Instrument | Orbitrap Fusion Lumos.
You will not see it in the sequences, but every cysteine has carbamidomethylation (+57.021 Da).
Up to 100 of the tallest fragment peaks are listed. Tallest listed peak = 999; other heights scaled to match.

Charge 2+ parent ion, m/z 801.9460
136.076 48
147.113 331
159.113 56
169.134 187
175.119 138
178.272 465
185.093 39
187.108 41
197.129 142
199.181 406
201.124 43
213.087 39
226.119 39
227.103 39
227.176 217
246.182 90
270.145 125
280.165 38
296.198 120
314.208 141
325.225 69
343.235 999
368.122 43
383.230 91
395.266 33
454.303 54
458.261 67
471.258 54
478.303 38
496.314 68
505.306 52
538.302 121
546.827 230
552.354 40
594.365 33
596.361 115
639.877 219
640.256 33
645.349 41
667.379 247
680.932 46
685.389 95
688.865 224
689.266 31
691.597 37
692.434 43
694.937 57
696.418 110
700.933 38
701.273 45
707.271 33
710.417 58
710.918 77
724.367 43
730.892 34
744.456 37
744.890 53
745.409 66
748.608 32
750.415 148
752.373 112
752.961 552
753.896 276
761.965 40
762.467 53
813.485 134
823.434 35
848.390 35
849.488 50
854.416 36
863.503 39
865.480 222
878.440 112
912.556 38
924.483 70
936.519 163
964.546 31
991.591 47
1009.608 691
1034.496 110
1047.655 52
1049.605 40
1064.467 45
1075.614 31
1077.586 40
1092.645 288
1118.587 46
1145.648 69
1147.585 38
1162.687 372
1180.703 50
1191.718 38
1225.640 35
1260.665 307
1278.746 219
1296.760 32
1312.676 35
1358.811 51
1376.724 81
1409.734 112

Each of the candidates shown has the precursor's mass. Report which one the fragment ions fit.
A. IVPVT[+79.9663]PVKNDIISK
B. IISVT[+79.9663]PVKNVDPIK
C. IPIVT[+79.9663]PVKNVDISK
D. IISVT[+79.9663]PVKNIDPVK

Best fit: D
Matched b and y ions: 3 for A, 12 for B, 3 for C and 16 for D.

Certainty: confident, 99%
Assigned peaks: 147.113: y1 | 159.113: internal SV-CO | 169.134: internal PV-CO | 185.093: internal DP-CO | 187.108: internal SV | 197.129: internal PV | 199.181: a2 | 201.124: internal IS | 213.087: internal DP | 227.176: b2 | 246.182: y2 | 296.198: b3-H2O | 314.208: b3 | 325.225: y3-H2O | 343.235: y3 | 368.122: internal SVT[+79.9663] | 395.266: b4-H2O | 458.261: y4 | 471.258: internal KNID | 496.314: b5-H3PO4 | 505.306: y9^2 | 546.827: y10-H3PO4^2 | 552.354: internal PVKNI | 596.361: y11-H3PO4^2 | 639.877: y12-H3PO4^2 | 645.349: y11^2 | 667.379: y6-H2O | 685.389: y6 | 688.865: y12^2 | 692.434: b7-H3PO4 | 696.418: y13-H3PO4^2 | 745.409: y13^2 | 752.961: precursor-H3PO4^2 | 813.485: y7 | 912.556: y8 | 991.591: y9-H2O | 1009.608: y9 | 1047.655: b10-H3PO4 | 1092.645: y10-H3PO4 | 1162.687: b11-H3PO4 | 1191.718: y11-H3PO4 | 1260.665: b11 | 1278.746: y12-H3PO4 | 1358.811: b13-H3PO4 | 1376.724: y12